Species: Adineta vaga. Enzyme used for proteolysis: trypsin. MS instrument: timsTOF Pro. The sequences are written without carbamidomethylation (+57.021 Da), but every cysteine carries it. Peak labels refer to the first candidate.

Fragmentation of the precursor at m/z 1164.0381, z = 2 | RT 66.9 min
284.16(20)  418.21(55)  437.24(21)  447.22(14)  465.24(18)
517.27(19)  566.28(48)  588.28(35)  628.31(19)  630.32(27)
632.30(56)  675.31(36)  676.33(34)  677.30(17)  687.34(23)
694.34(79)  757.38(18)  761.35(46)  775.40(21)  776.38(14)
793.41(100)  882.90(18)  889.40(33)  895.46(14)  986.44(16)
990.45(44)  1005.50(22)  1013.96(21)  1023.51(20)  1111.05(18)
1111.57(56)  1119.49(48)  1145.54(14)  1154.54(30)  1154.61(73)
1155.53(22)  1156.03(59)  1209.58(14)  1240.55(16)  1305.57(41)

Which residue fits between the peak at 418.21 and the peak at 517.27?
A residue mass of 99.07, that of valine (V), matches the observed gap of 99.06.

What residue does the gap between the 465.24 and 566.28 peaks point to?
Delta = 101.04; match: threonine (T) (residue mass 101.05).

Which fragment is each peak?
| m/z | ion |
|---|---|
| 793.41 | b7 |
| 694.34 | b6 |
| 1156.03 | precursor-NH3^2 M+1 |
| 632.30 | y5 |
| 418.21 | y3 |
| 566.28 | b5 |
| 1119.49 | y9 |
| 761.35 | y6 |
| 990.45 | y8 |
| 1305.57 | y10 |
| 676.33 | b6-H2O |
| 889.40 | y7 |
| 1155.53 | precursor-NH3^2 |
| 1005.50 | b9-NH3 |
| 775.40 | b7-H2O |
| 437.24 | a4 |
| 284.16 | b3-H2O |
| 517.27 | y4 |
| 465.24 | b4 |
| 447.22 | b4-H2O |
| 776.38 | b7-NH3 |

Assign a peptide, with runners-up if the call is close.
STLYTQVTQWETQEDVNER
Posterior probability: 0.99

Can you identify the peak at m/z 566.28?
The ion observed at m/z 566.28 is b5. It represents the first 5 residues (STLYT), charge 1+.

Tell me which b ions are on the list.
b4, b5, b6 and b7.